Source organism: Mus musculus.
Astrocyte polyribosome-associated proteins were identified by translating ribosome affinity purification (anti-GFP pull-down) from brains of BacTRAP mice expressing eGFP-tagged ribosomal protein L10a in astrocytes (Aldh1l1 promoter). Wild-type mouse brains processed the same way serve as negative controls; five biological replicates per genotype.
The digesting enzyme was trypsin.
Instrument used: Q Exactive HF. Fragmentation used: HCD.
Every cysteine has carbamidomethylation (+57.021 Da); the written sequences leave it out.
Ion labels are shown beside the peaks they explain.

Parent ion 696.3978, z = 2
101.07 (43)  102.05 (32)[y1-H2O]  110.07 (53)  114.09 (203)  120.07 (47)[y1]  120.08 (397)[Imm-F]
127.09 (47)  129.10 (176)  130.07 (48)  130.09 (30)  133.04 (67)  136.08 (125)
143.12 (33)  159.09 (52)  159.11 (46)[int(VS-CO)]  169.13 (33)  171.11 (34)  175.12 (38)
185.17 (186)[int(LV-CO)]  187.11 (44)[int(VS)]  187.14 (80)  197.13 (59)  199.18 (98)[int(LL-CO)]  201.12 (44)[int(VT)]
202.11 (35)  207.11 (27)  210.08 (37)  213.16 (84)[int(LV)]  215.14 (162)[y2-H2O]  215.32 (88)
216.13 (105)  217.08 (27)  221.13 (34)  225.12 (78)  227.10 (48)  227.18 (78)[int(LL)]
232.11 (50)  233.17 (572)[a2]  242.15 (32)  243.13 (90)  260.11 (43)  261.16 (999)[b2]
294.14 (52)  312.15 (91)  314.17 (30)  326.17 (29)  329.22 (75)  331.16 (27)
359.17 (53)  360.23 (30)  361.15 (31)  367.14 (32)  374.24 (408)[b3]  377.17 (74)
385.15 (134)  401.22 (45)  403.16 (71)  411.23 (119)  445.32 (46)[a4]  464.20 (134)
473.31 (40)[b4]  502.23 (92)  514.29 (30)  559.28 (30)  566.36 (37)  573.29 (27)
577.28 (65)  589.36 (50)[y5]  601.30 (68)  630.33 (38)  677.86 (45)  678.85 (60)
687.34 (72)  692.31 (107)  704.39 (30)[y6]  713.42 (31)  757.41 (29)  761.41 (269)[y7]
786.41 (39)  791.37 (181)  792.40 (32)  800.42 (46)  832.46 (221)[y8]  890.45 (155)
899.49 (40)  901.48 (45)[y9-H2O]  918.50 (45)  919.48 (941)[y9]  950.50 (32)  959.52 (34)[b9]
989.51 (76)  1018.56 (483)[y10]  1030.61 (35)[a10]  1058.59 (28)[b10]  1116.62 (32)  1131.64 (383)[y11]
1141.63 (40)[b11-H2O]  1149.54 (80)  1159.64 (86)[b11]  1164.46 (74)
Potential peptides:
1. FLLVSAGDRVTIT (prob. 99%)
Monoisotopic mass: 1390.7820 Da | Precursor error: -0.7 ppm | Matched intensity: 57% | Neutral mass: 1390.781 Da